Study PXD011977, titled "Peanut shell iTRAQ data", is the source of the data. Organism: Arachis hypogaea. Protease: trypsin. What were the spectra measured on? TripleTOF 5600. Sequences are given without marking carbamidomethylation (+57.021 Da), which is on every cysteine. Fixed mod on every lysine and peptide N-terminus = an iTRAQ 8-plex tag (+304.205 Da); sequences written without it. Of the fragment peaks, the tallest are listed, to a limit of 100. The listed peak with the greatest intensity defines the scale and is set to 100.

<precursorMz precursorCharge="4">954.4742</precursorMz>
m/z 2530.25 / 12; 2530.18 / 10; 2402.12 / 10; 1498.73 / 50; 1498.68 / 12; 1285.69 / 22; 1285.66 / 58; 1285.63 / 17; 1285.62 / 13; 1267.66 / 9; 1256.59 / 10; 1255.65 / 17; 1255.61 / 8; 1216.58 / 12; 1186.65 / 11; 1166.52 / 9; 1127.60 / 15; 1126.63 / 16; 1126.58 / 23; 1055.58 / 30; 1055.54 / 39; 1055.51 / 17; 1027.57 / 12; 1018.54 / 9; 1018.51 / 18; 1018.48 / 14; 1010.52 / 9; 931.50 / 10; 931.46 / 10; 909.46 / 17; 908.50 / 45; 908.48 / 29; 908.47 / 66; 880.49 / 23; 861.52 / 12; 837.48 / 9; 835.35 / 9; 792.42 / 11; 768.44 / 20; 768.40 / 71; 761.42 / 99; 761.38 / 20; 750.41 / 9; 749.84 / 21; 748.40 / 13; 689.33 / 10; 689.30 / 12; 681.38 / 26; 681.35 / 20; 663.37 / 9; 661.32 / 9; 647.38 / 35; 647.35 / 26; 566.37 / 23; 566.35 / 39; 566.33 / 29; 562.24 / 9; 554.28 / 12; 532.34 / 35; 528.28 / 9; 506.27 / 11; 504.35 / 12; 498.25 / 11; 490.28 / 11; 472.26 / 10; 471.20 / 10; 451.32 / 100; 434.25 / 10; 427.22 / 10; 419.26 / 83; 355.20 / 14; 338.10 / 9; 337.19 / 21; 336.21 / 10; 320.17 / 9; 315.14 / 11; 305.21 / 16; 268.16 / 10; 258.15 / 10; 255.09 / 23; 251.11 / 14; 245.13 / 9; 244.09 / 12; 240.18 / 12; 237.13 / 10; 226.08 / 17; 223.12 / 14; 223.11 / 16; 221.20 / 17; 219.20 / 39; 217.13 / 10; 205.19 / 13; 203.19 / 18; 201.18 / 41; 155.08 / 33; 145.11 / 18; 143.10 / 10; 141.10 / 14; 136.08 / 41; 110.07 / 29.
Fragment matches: 451.32 (y1 +K); 566.35 (y2 +D); 681.38 (y3 +N[+0.9840]); 768.40 (y4 +S); 931.46 (y5 +Y); 1018.51 (y6 +S); 1285.66 (y9 +PGI); 419.26 (b1 +N); 532.34 (b2 +I); 647.38 (b3 +D); 761.42 (b4 +N); 908.48 (b5 +F); 1055.54 (b6 +F); 1126.58 (b7 +A); 1255.61 (b8 +E); 1498.73 (b10 +NE); 1166.52 (b17(2+)); 2530.18 (b19 +VV); 663.37 (y3-18); 750.41 (y4-18); 1267.66 (y9-18); 1256.59 (b19-18(2+)); 504.35 (a2); 155.08 (internal PG); 217.13 (internal ML-28); 237.13 (internal HV); 245.13 (internal ML); 258.15 (internal GIS); 268.16 (internal PGI); 336.21 (internal HVV); 355.20 (internal PGIS); 471.20 (internal SM[+15.9949]HV); 110.07 (immonium H); 136.08 (immonium Y)
Putative IDs:
* NIDNFFAENEMLAFSM[+15.9949]HVVPGISYSN[+0.9840]DK (prob. 0.55)
* NIDNFFAENEM[+15.9949]LAFSMHVVPGISYSN[+0.9840]DK (prob. 0.35)
* NIDNFFAENEMLAFSMH[+15.9949]VVPGISYSN[+0.9840]DK (prob. 0.05)
Protein match: Catalase (Ahy_A08g037744, A0A445BRP0) | Location: 311-338 | Organism: Arachis hypogaea | Neutral mass: 3813.868 Da